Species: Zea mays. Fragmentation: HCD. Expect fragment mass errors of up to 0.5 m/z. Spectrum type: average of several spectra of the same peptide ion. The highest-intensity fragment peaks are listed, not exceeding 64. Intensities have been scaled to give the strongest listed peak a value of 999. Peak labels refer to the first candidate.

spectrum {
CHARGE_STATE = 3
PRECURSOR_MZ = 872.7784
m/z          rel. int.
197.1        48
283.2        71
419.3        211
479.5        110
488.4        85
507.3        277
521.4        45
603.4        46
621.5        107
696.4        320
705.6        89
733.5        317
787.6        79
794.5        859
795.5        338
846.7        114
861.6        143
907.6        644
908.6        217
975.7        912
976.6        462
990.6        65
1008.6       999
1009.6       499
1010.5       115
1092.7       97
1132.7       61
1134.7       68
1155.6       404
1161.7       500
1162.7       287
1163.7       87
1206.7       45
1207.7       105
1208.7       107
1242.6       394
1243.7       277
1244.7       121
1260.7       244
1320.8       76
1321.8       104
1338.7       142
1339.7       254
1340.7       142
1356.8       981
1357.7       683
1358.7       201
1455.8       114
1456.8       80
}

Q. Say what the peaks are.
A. 419.3 (y3 +DER), 794.5 (y6 +VFE), 907.6 (y7 +L), 1008.6 (y8 +T), 1155.6 (y9 +F), 1242.6 (y10 +S), 1356.8 (y11 +N), 1455.8 (y12 +V), 507.3 (b5), 733.5 (b7 +IL), 861.6 (b9 +AG), 975.7 (b10 +N), 488.4 (b10++), 1161.7 (b11 +W), 1260.7 (b12 +V), 1338.7 (y11-H2O), 1339.7 (y11-NH3), 603.4 (b6-NH3), 846.7 (b16-H2O++), 705.6 (a7), 479.5 (b10-H2O++ or a5), 795.5 (y6 isotope), 908.6 (y7 isotope), 976.6 (b10 isotope), 1009.6 (y8 isotope), 1162.7 (b11 isotope), 1243.7 (y10 isotope), 1340.7 (y11-NH3 isotope), 1357.7 (y11 isotope), 1456.8 (y12 isotope)

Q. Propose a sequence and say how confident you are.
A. AQGLHILAGNWVNSFTLVFEDER, almost certain, 99%

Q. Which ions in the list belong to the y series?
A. y3, y6, y7, y8, y9, y10, y11 and y12.

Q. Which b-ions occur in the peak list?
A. b5, b7, b9, b10, b11 and b12.

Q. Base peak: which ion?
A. The ion at m/z 1008.6 is y8, corresponding to the last 8 residues (TLVFEDER), charge 1+.